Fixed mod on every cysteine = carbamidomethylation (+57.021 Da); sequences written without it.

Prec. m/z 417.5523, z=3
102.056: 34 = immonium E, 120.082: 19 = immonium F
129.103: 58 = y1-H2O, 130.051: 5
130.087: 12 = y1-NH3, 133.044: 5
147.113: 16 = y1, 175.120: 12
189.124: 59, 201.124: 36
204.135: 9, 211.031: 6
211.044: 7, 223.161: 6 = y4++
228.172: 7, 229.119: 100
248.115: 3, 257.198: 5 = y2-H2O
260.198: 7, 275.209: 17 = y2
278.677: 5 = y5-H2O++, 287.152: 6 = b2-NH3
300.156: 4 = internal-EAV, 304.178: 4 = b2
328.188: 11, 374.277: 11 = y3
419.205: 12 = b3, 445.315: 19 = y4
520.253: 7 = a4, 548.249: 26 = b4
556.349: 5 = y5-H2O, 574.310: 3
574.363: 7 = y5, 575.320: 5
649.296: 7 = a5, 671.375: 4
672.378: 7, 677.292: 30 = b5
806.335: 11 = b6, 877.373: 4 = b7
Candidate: FRDEEEAVKK
How sure: 0.99
PTMs: none; Elemental formula: C54H87N15O19; Error: +3.8 ppm; Intensity explained: 53%; Bonds covered: 8 of 9; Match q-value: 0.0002; Source protein: Succinate-semialdehyde dehydrogenase (Ssadh, Q9VBP6); Species: Drosophila melanogaster; Precursor neutral mass: 1249.635 Da; Order not fixed by the main ion series: F1-R2

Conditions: Origin (species): Drosophila melanogaster. Digestion was done with trypsin. How were the ions fragmented? By HCD.